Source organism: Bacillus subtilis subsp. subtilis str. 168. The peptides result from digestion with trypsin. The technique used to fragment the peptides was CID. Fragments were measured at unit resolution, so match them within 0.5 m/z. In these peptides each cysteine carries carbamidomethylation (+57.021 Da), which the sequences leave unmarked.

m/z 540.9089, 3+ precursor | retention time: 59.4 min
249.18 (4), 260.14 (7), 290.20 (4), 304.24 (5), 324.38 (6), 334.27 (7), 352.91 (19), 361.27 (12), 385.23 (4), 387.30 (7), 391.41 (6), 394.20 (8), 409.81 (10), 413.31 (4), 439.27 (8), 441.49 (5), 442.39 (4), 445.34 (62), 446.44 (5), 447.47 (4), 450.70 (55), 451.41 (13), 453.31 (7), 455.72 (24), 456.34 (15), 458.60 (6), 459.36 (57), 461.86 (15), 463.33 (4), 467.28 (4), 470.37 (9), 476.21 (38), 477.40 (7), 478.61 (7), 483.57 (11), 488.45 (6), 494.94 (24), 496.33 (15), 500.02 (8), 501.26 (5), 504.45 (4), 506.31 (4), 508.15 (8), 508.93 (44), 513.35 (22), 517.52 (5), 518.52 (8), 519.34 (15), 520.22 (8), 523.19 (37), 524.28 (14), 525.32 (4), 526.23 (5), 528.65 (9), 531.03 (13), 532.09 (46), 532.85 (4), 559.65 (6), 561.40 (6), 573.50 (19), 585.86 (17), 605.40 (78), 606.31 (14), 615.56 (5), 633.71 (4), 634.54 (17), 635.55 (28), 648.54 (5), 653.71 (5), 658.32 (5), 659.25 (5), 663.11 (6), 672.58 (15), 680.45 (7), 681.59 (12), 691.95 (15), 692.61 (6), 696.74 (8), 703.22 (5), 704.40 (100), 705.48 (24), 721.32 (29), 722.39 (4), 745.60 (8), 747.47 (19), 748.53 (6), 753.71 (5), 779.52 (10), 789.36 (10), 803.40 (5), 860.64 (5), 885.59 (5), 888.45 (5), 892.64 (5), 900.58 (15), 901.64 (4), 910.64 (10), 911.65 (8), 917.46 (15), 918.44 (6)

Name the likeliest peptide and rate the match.
MKDGECPVVEWDR, probability 99%

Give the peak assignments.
[(260.14, "b2+"), (290.20, "y2+"), (352.91, "y5++ or b6-NH3++"), (361.27, "b6++"), (409.81, "b7++"), (450.70, "y7++"), (459.36, "b8++"), (476.21, "y3+"), (477.40, "y3+ M+1"), (508.93, "b9++"), (531.03, "y8++"), (573.50, "b10++"), (605.40, "y4+"), (606.31, "y4+ M+1"), (681.59, "y11++"), (704.40, "y5+"), (705.48, "y5+ M+1"), (721.32, "b6+"), (722.39, "b6+ M+1"), (745.60, "y12++"), (803.40, "y6+"), (900.58, "y7+"), (901.64, "y7+ M+1"), (917.46, "b8+"), (918.44, "b8+ M+1")]

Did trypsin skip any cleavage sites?
Count: 1. Location: after K2.

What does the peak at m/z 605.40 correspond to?
The peak at m/z 605.40 is assigned to y4+, which represents the last 4 residues (EWDR), charge 1+.